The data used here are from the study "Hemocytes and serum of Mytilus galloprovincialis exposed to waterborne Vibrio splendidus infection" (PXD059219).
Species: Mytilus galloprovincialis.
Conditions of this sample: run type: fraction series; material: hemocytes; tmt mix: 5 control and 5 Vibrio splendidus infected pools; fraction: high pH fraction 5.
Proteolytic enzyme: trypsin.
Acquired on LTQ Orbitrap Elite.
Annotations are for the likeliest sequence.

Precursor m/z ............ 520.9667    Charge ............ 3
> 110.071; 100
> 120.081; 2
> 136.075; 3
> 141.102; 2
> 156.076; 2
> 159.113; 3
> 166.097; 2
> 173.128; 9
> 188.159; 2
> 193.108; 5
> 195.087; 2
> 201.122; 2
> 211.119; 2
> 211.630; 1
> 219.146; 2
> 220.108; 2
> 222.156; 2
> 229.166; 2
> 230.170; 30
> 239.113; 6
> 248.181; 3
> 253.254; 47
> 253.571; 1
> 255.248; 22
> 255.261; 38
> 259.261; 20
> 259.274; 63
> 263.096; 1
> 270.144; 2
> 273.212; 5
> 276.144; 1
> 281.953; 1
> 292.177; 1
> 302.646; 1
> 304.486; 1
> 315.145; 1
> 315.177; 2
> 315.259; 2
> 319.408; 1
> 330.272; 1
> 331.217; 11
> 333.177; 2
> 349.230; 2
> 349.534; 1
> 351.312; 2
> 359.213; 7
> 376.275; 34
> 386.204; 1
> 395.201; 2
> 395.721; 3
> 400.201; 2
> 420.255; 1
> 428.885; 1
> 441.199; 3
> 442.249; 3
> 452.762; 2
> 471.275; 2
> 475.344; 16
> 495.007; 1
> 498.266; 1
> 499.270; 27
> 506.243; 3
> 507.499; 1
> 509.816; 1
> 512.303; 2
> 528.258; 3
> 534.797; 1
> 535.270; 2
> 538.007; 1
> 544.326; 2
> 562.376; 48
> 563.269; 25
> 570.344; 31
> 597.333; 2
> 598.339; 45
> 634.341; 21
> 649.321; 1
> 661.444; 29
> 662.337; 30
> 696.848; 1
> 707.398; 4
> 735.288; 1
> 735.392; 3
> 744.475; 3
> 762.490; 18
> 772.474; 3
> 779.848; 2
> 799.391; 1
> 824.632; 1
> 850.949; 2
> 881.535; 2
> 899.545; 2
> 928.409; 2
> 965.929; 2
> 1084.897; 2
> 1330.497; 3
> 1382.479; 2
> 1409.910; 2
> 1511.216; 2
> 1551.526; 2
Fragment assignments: imm. H = 110.071, y(3) = 562.376, b(4)-CH4SO = 598.339, y(1) = 376.275, tag ion = 230.170, b(4) = 662.337, y(4) = 661.444, b(3)-CH4SO = 499.270, b(3) = 563.269, a(4) = 634.341, y(5) = 762.490, y(2) = 475.344, a(1) = 331.217, int(TV-CO) = 173.128, b(1) = 359.213, int(HT) = 239.113, b(2) = 506.243, y(5)-H2O = 744.475, b(2)-CH4SO = 442.249, y(6) = 899.545, y(6)-H2O = 881.535, b(5)(2+) = 400.201, int(TV) = 201.122, int(HT-CO) = 211.119, a(3) = 535.270, int(GVHT) = 395.201, b(5) = 799.391
Suggested sequence: (tmt)-EM(ox)GVHTVSVK(tmt) [0.99]
Formula: C62[13C]8H119N15[15N]2O20S
Precursor error: +2.3 ppm
Intensity explained: 58%
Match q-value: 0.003
From protein: Calponin-homology (CH) domain-containing protein (MGAL_10B092334B, A0A8B6CEG0)
Position in protein: 2291-2300
Species: Mytilus galloprovincialis
Order not shown by the fragments: none